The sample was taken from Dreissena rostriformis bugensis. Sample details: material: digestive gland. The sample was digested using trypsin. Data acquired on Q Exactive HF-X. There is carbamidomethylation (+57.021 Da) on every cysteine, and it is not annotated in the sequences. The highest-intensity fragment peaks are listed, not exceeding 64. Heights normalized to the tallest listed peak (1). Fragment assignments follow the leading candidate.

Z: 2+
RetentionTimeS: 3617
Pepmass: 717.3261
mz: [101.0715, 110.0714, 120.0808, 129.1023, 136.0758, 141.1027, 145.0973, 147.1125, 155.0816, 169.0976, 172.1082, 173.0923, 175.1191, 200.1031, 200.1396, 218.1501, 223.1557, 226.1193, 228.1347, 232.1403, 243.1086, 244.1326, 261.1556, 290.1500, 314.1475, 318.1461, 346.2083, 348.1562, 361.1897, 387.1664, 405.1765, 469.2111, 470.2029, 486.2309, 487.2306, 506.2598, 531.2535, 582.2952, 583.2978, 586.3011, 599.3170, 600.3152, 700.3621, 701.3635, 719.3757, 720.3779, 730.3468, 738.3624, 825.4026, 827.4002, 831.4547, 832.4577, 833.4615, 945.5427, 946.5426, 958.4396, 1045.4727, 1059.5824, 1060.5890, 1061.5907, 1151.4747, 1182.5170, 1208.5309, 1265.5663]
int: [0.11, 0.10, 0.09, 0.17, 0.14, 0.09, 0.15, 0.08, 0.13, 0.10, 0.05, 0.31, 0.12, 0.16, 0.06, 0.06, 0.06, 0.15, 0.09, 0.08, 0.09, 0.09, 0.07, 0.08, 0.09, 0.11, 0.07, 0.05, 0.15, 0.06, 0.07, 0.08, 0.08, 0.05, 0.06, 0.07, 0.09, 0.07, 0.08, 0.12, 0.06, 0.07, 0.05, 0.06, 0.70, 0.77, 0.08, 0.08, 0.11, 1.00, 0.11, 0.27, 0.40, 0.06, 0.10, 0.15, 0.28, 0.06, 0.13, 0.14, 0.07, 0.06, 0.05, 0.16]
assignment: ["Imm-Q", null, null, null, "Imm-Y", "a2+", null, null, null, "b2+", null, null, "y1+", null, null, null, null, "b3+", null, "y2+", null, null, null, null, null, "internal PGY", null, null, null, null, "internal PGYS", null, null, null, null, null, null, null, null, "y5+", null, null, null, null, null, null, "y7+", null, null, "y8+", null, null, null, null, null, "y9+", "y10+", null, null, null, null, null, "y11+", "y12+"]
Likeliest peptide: APGYSMPGSPQEGR
Confidence: very strong, 99%
Mass error: -2.0 ppm
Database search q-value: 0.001
Protein: Phosphatidylinositol-glycan-specific phospholipase D (DPMN_177083, A0A9D4E841)
Location: 430-443
Specificity: one end was not made by the enzyme
Stretches of unproven order: A1-P2, G8-S9, P10-E12